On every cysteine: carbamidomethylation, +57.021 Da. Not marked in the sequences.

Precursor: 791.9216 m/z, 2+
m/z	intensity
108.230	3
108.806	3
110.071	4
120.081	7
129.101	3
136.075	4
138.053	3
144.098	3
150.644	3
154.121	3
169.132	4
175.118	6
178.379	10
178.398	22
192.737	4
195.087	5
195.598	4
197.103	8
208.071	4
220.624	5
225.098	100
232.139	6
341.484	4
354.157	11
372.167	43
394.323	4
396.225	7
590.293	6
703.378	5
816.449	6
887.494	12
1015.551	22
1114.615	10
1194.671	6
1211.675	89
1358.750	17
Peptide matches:
  SHFPVGAALLTQEGR (prob. 0.99)
Cleavages seen: 10 of 14; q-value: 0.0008; Protein's organism: Homo sapiens; Peptide ends: one end was not made by the enzyme
Identified fragments: 225.098: b2+; 1211.675: y12+; 372.167: b3+; 1015.551: y10+; 1358.750: y13+; 887.494: y8+; 354.157: b3-H2O+; 1114.615: y11+; 197.103: a2+; 120.081: Imm-F; 396.225: internal PVGAA; 1194.671: y12-NH3+; 232.139: y2+; 590.293: y5+; 175.118: y1+; 816.449: y7+; 703.378: y6+; 110.071: Imm-H

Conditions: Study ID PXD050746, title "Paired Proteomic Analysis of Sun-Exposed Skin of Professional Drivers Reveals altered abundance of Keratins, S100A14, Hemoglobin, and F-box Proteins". The sample material stems from Homo sapiens. The sample: material: facial skin (microdermabrasion sample). Digestion enzyme: trypsin. Note that the data were acquired on Orbitrap Fusion Lumos with HCD fragmentation.